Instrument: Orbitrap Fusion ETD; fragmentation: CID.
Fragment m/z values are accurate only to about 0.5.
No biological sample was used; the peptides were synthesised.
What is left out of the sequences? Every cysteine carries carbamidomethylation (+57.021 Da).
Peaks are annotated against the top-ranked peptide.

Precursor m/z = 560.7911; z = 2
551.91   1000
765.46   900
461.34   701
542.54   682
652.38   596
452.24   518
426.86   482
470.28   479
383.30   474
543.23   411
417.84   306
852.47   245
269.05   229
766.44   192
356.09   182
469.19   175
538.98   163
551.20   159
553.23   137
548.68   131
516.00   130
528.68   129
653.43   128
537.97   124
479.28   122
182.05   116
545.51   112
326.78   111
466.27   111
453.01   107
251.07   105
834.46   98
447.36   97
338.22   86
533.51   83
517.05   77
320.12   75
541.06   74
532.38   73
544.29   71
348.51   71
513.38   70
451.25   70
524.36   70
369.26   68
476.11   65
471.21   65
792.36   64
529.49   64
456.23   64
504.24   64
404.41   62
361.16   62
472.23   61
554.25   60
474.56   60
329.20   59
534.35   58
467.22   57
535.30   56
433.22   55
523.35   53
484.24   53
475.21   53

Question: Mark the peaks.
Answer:
  182.05 y1 +Y
  269.05 y2 +S
  356.09 y3 +S
  469.19 y4 +L
  792.36 y7 +HSV
  329.20 b3 +TAR
  466.27 b4 +H
  553.23 b5 +S
  652.38 b6 +V
  326.78 b6^2+
  765.46 b7 +L
  383.30 b7^2+
  852.47 b8 +S
  426.86 b8^2+
  470.28 b9^2+ +S
  251.07 y2-H2O
  451.25 y4-H2O
  834.46 b8-H2O
  551.91 parent-H2O^2+
  554.25 b5 iso1
  653.43 b6 iso1
  766.44 b7 iso1

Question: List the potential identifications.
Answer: TARHSVLSSY
Confidence: near certain, 99%

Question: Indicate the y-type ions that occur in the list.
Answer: y1, y2, y3, y4 and y7.

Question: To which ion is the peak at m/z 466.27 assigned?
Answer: The signal at m/z 466.27 is annotated b4: the first 4 residues (TARH), charge 1+.